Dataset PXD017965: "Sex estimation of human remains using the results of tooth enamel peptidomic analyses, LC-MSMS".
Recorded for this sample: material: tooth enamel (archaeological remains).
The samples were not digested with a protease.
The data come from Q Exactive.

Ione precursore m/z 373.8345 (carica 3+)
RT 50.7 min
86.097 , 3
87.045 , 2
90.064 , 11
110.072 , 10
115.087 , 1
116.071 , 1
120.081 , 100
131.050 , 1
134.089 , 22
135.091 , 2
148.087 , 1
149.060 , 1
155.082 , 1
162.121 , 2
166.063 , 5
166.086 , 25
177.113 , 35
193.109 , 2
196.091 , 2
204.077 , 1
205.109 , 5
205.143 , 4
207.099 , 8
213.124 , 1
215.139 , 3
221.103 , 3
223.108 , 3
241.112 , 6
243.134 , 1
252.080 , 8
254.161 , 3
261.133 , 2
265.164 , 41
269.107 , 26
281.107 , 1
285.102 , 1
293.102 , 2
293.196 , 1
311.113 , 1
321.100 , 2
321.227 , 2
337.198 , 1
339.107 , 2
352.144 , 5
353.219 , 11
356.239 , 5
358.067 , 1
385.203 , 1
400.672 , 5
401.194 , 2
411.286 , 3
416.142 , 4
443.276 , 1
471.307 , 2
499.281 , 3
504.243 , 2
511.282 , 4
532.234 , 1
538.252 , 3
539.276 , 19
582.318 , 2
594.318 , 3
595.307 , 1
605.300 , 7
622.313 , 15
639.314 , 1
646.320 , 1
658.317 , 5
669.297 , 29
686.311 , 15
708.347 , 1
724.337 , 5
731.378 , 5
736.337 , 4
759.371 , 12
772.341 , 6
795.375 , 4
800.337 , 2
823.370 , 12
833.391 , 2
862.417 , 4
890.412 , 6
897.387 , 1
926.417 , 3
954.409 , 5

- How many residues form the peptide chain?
  It contains 9 residues.

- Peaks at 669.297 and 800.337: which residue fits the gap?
  The gap amounts to 131.040; the matching residue is methionine (M) at residue mass 131.040.

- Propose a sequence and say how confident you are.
  MHM[Oxidation]PRMPGF
P(correct): 0.95
Not ruled out: nothing close

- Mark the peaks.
  120.081 = imm(F), 669.297 = b5+, 269.107 = b2+, 166.086 = y1+, 539.276 = internal-PRMPG, 110.072 = imm(H), 605.300 = b5-CH4SO+, 772.341 = a6+, 890.412 = b8-CH4SO+, 241.112 = a2+, 954.409 = b8+, 352.144 = b3-CH4SO+, 400.672 = b6++, 736.337 = b6-CH4SO+, 416.142 = b3+, 538.252 = internal-HM[Oxidation]PR, 926.417 = a8+, 223.108 = y2+, 800.337 = b6+, 401.194 = internal-M[Oxidation]PR, 833.391 = b7-CH4SO+, 532.234 = internal-M[Oxidation]PRM, 385.203 = internal-PRM, 897.387 = b7+

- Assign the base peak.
  The peak at m/z 120.081 is imm(F): the immonium ion of phenylalanine.

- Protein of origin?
  Enamelin (ENAM, Q9NRM1), residues 42 to 50.

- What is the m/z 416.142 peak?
  What appears at m/z 416.142 is b3+, namely the first 3 residues (MHM), charge 1+.

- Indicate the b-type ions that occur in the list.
  b2, b3, b5, b6, b7 and b8.